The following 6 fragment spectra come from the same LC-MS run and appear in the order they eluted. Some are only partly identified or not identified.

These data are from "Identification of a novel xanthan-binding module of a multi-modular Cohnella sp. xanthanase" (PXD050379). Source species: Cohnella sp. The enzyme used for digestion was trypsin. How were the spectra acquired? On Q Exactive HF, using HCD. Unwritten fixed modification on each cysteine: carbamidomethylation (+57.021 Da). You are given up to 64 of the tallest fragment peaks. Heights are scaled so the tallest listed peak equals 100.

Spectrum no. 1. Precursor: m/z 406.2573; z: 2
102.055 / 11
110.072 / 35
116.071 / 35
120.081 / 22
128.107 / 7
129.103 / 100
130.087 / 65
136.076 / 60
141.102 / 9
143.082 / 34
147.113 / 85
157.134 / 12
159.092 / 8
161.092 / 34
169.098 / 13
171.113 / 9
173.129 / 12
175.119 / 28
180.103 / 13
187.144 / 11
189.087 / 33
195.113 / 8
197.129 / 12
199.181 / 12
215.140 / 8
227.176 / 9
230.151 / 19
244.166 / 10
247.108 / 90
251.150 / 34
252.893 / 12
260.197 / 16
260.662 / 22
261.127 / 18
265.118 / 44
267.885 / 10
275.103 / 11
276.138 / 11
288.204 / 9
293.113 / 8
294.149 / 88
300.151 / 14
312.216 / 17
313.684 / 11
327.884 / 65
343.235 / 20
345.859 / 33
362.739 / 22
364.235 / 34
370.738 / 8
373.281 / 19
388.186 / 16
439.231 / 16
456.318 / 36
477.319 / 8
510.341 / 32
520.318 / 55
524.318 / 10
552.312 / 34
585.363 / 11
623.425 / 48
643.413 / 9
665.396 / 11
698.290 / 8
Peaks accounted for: 147.11 -> y1; 260.20 -> y2; 373.28 -> y3; 510.34 -> y4; 623.43 -> y5; 312.22 -> y5(2+); 362.74 -> y6(2+); 189.09 -> b2; 439.23 -> b4; 552.31 -> b5; 665.40 -> b6; 129.10 -> y1-H2O; 130.09 -> y1-NH3; 161.09 -> a2; 524.32 -> a5; 364.24 -> int. LHL; 477.32 -> int. LHLI; 110.07 -> H immonium
Putative peptide: STLHLIK
Posterior probability: 99%
Not ruled out: none in contention

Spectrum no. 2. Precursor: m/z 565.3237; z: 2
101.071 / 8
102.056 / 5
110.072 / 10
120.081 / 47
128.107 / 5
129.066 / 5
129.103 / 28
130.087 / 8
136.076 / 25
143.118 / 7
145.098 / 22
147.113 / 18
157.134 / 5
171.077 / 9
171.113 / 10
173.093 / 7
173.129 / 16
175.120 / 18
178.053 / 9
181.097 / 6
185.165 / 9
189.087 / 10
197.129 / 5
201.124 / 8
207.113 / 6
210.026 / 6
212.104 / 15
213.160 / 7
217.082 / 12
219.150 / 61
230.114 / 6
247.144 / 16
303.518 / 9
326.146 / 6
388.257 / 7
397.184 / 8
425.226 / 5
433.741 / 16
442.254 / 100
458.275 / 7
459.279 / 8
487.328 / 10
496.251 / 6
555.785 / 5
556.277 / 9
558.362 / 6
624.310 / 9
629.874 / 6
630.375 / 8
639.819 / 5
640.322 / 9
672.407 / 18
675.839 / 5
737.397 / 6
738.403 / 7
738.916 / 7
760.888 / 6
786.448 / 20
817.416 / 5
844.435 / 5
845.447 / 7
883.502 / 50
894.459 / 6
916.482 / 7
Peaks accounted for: 147.11 -> y1; 388.26 -> y3; 487.33 -> y4; 558.36 -> y5; 672.41 -> y6; 786.45 -> y7; 883.50 -> y8; 442.25 -> y8(2+); 247.14 -> b2; 129.10 -> y1-H2O; 130.09 -> y1-NH3; 433.74 -> y8-NH3(2+); 219.15 -> a2; 143.12 -> int. AV-CO; 171.11 -> int. AV; 197.13 -> int. VP; 212.10 -> int. PN; 326.15 -> int. PNN; 397.18 -> int. PNNA; 496.25 -> int. PNNAV; 624.31 -> int. PNNAVQ; 101.07 -> Q immonium; 120.08 -> F immonium
Putative peptide: FVPNNAVQLK
Posterior probability: 50%
Not ruled out: FVPNNAVQIK - 50%
The sequence fits with Ile and with Leu.

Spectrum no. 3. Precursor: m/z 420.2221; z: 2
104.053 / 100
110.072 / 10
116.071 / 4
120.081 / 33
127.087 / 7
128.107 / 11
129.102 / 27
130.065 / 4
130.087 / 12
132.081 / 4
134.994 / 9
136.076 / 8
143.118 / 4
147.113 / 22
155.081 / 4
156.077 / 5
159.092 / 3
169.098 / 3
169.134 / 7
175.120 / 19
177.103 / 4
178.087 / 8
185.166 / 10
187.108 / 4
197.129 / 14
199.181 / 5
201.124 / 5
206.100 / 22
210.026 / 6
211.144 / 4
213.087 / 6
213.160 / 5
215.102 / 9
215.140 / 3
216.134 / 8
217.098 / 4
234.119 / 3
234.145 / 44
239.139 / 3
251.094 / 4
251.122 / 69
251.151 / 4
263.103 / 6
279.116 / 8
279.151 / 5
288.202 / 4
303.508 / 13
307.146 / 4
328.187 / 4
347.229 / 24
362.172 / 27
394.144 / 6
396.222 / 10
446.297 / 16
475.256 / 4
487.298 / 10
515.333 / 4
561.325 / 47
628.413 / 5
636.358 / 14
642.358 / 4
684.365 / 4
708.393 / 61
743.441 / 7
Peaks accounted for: 147.11 -> y1; 234.15 -> y2; 347.23 -> y3; 446.30 -> y4; 561.33 -> y5; 708.39 -> y6; 279.12 -> b2; 394.14 -> b3; 129.10 -> y1-H2O; 130.09 -> y1-NH3; 216.13 -> y2-H2O; 215.14 -> y4-NH3(2+); 251.12 -> a2; 185.17 -> int. VI-CO; 187.11 -> int. DV-CO; 201.12 -> int. IS; 213.16 -> int. VI; 215.10 -> int. DV; 263.10 -> int. FD; 328.19 -> int. DVI; 362.17 -> int. FDV; 475.26 -> int. FDVI; 104.05 -> M immonium; 120.08 -> F immonium
Putative peptide: MFDVISK
Posterior probability: 99%
Not ruled out: none in contention

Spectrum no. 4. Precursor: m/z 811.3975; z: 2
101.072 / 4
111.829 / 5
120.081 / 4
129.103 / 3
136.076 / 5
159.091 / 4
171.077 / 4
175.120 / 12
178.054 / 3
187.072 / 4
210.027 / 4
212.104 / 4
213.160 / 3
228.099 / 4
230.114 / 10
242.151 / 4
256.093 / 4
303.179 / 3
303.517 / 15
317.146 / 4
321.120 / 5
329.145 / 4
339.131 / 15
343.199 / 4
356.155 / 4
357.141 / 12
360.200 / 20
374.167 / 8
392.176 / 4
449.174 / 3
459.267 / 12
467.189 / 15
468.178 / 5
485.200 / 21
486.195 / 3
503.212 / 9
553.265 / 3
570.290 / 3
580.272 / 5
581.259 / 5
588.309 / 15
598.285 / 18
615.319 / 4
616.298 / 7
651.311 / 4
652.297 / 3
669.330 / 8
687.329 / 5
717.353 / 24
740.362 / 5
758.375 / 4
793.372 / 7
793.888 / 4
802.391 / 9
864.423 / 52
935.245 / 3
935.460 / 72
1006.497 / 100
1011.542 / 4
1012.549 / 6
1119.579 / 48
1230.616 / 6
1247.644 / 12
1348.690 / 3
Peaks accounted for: 175.12 -> y1; 303.18 -> y2; 360.20 -> y3; 459.27 -> y4; 588.31 -> y5; 717.35 -> y6; 864.42 -> y7; 935.46 -> y8; 1006.50 -> y9; 1119.58 -> y10; 1247.64 -> y11; 1348.69 -> y12; 187.07 -> b2; 503.21 -> b5; 616.30 -> b6; 687.33 -> b7; 758.38 -> b8; 1230.62 -> y11-NH3; 615.32 -> y11-H2O(2+); 256.09 -> b3-H2O; 357.14 -> b4-H2O; 485.20 -> b5-H2O; 598.29 -> b6-H2O; 669.33 -> b7-H2O; 740.36 -> b8-H2O; 802.39 -> precursor-H2O(2+); 212.10 -> int. TQ-H2O; 230.11 -> int. TQ; 242.15 -> int. QL; 317.15 -> int. STQ; 343.20 -> int. TQL; 374.17 -> int. GSTQ; 101.07 -> Q immonium; 120.08 -> F immonium
Putative peptide: EGSTQLAAFEEVGQR
Posterior probability: 99%
Not ruled out: none in contention

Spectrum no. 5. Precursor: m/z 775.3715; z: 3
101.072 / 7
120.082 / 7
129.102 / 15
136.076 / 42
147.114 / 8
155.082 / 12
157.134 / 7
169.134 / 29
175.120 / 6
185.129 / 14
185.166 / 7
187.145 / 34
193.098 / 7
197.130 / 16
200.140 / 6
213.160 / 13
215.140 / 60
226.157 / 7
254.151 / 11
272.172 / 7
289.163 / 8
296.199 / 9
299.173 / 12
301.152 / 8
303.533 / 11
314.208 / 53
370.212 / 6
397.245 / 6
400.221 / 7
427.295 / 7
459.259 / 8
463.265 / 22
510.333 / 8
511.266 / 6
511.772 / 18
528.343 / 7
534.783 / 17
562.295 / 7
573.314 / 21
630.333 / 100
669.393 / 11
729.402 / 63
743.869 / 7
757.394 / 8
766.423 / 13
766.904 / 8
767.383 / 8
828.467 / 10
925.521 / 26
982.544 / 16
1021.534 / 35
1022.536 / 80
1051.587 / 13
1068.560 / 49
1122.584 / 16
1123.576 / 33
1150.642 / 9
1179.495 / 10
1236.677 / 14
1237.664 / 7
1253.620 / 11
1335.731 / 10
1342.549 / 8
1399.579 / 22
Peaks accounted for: 175.12 -> y1; 289.16 -> y3; 573.31 -> y6; 630.33 -> y7; 729.40 -> y8; 828.47 -> y9; 925.52 -> y10; 463.27 -> y10(2+); 982.54 -> y11; 1179.50 -> b11; 1342.55 -> b12; 1399.58 -> b13; 193.10 -> a2; 254.15 -> int. GPV; 296.20 -> int. PVV; 101.07 -> Q immonium; 120.08 -> F immonium; 136.08 -> Y immonium
Putative peptide: GYGVMNHAFDSYGPVVGGQVGGR
Posterior probability: 90%
Not ruled out: none in contention

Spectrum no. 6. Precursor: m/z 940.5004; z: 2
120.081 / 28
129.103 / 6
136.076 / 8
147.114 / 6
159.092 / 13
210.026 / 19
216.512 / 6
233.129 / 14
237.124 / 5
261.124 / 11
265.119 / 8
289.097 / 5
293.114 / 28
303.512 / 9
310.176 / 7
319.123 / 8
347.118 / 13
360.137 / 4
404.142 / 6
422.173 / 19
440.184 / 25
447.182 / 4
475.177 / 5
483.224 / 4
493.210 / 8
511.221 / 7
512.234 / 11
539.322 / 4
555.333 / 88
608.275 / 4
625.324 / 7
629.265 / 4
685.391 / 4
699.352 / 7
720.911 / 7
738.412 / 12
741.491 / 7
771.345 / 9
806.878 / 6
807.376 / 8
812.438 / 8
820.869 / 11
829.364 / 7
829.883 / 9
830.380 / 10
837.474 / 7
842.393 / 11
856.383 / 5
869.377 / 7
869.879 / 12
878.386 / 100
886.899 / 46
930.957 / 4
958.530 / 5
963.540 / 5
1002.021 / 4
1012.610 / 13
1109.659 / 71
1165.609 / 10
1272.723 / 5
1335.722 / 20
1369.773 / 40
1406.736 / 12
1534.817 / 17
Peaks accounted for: 147.11 -> y1; 741.49 -> y7; 1012.61 -> y10; 1109.66 -> y11; 555.33 -> y11(2+); 1272.72 -> y12; 1369.77 -> y13; 685.39 -> y13(2+); 720.91 -> y14(2+); 293.11 -> b2; 440.18 -> b3; 511.22 -> b4; 608.28 -> b5; 771.35 -> b6; 129.10 -> y1-H2O; 422.17 -> b3-H2O; 493.21 -> b4-H2O; 265.12 -> a2; 483.22 -> a4; 233.13 -> int. PY-CO; 261.12 -> int. PY; 120.08 -> F immonium; 136.08 -> Y immonium
Putative peptide: EYFAPYPPSSPSIALLK
Posterior probability: 99%
Not ruled out: none in contention